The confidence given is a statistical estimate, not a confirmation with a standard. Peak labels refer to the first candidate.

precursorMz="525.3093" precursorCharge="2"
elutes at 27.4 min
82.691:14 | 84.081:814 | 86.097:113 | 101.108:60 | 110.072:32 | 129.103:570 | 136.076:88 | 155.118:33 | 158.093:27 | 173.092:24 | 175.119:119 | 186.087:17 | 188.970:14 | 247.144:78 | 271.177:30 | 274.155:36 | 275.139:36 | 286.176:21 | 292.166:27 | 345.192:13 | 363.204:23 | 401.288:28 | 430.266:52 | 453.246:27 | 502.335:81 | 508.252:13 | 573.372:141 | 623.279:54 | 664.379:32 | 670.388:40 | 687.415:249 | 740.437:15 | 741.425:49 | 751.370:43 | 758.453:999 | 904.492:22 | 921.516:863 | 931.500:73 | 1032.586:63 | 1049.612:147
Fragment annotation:
  175.119 y1
  401.288 y3
  502.335 y4
  573.372 y5
  687.415 y6
  758.453 y7
  921.516 y8
  292.166 b2
  363.204 b3
  158.093 y1-NH3
  271.177 y2-NH3
  670.388 y6-NH3
  740.437 y7-H2O
  741.425 y7-NH3
  904.492 y8-NH3
  274.155 b2-H2O
  275.139 b2-NH3
  345.192 b3-H2O
  101.108 a1
  1049.612 precursor
  173.092 internal-AT
  186.087 internal-AN
  286.176 internal-ATL
  84.081 K-NH3 immonium
  86.097 L/I immonium
  136.076 Y immonium
Likeliest peptide: KYANATLLR
Confidence in the match: secure, 99%
PTMs: none; Theoretical neutral mass: 1048.6029 Da; Error: +1.1 ppm; Source protein: Class II fructose-1,6-bisphosphate aldolase (fba, A0A0B7GVL6); Precursor neutral mass: 1048.604 Da

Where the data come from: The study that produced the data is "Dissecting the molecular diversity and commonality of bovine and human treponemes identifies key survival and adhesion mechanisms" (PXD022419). Recorded for this sample: organism: Treponema phagedenis; material: cell pellet. Peptides were generated by digestion with trypsin. Acquired on Q Exactive.